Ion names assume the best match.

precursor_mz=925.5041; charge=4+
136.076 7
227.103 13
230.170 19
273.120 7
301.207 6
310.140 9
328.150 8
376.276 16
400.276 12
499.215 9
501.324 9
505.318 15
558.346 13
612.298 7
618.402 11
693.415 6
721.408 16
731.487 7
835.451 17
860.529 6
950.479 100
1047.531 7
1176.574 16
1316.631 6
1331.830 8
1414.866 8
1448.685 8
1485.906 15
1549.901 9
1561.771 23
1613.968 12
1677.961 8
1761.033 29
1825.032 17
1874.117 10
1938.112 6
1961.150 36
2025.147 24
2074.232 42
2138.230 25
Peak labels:
m/z 376.276: y1
m/z 505.318: y2
m/z 618.402: y3
m/z 731.487: y4
m/z 860.529: y5
m/z 1331.830: y7
m/z 1549.901: y9
m/z 1677.961: y10
m/z 1825.032: y11
m/z 1938.112: y12
m/z 2025.147: y13
m/z 2138.230: y14
m/z 301.207: b1
m/z 400.276: b2
m/z 501.324: b3
m/z 558.346: b4
m/z 721.408: b5
m/z 835.451: b6
m/z 950.479: b7
m/z 1047.531: b8
m/z 1176.574: b9
m/z 1448.685: b12
m/z 1561.771: b13
m/z 1414.866: y8-CH4SO
m/z 1485.906: y9-CH4SO
m/z 1613.968: y10-CH4SO
m/z 1761.033: y11-CH4SO
m/z 1874.117: y12-CH4SO
m/z 1961.150: y13-CH4SO
m/z 2074.232: y14-CH4SO
m/z 1316.631: b11-H2O
m/z 693.415: a5
m/z 227.103: int. PE
m/z 273.120: int. TGN
m/z 310.140: int. PET-H2O
m/z 328.150: int. PET
m/z 499.215: int. PETGN
m/z 612.298: int. PETGNI
m/z 136.076: imm(Y)
m/z 230.170: intact tag
Sequence: [TMT6plex]-AVTGYNDPETGNIISLFQAM[Oxidation]NK[TMT6plex]ELIEK[TMT6plex]
Certainty: near certain, 99%
Theoretical neutral mass: 3697.9845 Da; Mass error: +0.7 ppm; Share of listed intensity explained: 100%; Backbone bonds with an ion: 22 of 26; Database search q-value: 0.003; Species: Homo sapiens; Order not fixed by the main ion series: T10-N12, A19-M20, N21-K22

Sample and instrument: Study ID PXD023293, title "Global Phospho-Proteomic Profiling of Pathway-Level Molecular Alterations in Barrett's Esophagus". Taxonomy: Homo sapiens. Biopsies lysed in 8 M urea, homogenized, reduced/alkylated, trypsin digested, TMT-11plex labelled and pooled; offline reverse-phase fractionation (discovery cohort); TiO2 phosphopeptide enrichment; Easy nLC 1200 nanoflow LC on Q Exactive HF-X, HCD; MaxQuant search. Recorded for this sample: material: esophageal biopsy; multiplexed: Barrett's esophagus, paired adjacent normal and non-Barrett's control biopsies. Digestion: trypsin. Instrument for these spectra: Q Exactive HF-X. Note that fragments of known charge are reported as if singly charged.